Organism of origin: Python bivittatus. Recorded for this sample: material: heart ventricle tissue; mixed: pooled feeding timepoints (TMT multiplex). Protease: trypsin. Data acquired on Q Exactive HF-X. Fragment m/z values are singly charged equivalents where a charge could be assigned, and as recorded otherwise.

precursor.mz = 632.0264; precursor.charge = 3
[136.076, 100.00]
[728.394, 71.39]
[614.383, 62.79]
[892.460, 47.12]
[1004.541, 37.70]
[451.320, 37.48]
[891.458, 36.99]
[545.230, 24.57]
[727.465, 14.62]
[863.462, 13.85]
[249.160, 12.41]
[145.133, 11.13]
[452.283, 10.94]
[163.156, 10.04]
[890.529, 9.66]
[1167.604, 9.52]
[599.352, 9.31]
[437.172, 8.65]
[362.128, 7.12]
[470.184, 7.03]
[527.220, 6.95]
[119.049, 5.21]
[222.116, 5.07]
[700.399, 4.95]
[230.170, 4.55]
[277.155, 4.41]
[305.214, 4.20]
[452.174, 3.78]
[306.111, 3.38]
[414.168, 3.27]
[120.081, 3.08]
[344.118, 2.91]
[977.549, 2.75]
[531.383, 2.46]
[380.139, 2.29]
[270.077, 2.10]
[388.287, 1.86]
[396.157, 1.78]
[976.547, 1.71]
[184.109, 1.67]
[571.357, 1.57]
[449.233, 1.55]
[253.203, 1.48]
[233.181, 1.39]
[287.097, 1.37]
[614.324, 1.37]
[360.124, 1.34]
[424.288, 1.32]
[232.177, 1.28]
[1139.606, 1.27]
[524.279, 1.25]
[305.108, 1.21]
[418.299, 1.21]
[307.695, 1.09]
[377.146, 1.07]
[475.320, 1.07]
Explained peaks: y1 = 451.320 | y2 = 614.383 | y2 2+ = 307.695 | y3 = 727.465 | y4 = 890.529 | b1 = 452.283 | b2 = 599.352 | b3 = 728.394 | b4 = 891.458 | b5 = 1004.541 | b6 = 1167.604 | a1 = 424.288 | a2 = 571.357 | a3 = 700.399 | a4 = 863.462 | a5 = 976.547 | a6 = 1139.606 | internal YI-CO = 249.160 | internal YI = 277.155 | imm F = 120.081 | imm Y = 136.076 | whole tag = 305.214
Rank 1: [TMTpro]-FFEYIYLYK[TMTpro]
Confidence in the match: near certain
Mods: a TMTpro tag on the N-terminus and a TMTpro tag on K9; Elemental formula: C84[13C]14H138N12[15N]4O21; Calculated mass: 1893.0574 Da; Matched intensity: 71%; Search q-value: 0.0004; From protein: Mammalian ependymin-related protein 1 (EPDR1, A0A9F2QWR8); Species: Python bivittatus; Neutral mass: 1893.057 Da